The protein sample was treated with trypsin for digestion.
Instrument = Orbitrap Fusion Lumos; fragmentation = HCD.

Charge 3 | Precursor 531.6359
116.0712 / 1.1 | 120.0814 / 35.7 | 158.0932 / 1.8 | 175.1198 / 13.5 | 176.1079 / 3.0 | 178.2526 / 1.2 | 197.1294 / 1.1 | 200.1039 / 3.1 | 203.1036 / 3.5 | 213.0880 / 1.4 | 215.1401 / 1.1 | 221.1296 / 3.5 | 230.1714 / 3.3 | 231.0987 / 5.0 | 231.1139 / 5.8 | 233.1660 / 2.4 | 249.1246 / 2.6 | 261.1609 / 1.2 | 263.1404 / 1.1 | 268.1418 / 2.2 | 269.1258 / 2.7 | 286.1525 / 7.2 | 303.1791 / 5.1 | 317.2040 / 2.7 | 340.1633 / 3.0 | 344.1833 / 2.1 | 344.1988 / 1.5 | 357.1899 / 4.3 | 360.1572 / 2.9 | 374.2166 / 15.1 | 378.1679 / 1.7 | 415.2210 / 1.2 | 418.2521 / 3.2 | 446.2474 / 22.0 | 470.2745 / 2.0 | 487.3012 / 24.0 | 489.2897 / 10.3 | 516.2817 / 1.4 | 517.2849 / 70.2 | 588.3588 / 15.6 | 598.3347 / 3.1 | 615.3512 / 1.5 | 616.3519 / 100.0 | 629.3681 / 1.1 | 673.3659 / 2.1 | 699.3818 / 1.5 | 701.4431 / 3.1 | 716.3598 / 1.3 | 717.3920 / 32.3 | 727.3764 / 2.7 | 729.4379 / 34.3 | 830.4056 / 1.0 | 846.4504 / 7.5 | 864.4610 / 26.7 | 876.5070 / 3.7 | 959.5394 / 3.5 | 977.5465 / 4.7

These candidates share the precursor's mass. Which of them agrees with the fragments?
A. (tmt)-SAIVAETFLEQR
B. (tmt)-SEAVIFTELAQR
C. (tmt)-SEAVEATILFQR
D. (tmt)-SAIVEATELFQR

Option B, (tmt)-SEAVIFTELAQR. Count of matched b and y ions: 3 for A, 13 for B, 7 for C and 5 for D.

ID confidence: confident, 99%
Assigned peaks: imm(F) (120.0814) | y1-17 (158.0932) | y1 (175.1198) | int(AQ) (200.1039) | int(TE-28) (203.1036) | int(TE-18) (213.0880) | int(FT-28) (221.1296) | whole tag (230.1714) | int(TE) (231.0987) | int(FT-18) (231.1139) | int(IF-28) (233.1660) | int(FT) (249.1246) | int(IF) (261.1609) | y2-17 (286.1525) | y2 (303.1791) | b1 (317.2040) | int(TEL) (344.1833) | y3-17 (357.1899) | int(FTE-18) (360.1572) | y3 (374.2166) | int(FTE) (378.1679) | int(TELA) (415.2210) | a2 (418.2521) | b2 (446.2474) | y4-17 (470.2745) | y4 (487.3012) | a3 (489.2897) | b3 (517.2849) | a4 (588.3588) | b4 (616.3519) | y6-18 (699.3818) | a5 (701.4431) | y6 (717.3920) | b5 (729.4379) | y7-18 (846.4504) | y7 (864.4610) | b6 (876.5070) | b7-18 (959.5394) | b7 (977.5465)